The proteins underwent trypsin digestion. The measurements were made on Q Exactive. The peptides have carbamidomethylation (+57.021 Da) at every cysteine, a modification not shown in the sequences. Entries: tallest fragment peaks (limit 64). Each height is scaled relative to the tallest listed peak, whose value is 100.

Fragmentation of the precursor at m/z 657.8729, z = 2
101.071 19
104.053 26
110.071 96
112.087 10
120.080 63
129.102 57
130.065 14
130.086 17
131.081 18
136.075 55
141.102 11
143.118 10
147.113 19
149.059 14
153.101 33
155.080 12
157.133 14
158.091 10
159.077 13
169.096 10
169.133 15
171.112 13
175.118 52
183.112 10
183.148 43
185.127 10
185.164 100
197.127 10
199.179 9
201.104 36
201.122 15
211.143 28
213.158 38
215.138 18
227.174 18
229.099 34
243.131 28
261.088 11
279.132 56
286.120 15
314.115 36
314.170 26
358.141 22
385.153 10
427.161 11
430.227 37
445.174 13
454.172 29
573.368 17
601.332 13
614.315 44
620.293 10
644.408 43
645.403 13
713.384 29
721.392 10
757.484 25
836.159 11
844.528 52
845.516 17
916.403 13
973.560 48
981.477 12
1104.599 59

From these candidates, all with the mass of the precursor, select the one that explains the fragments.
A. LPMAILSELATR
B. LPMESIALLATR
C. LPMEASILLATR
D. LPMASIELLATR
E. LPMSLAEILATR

Answer: B

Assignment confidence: almost certain, 99%
What each peak is: 175.12 y1, 573.37 y5, 644.41 y6, 757.48 y7, 844.53 y8, 973.56 y9, 1104.60 y10, 601.33 y11 2+, 211.14 b2, 158.09 y1-NH3, 183.15 a2, 358.14 internal PME, 445.17 internal PMES, 104.05 imm. M, 112.09 imm. R-NH3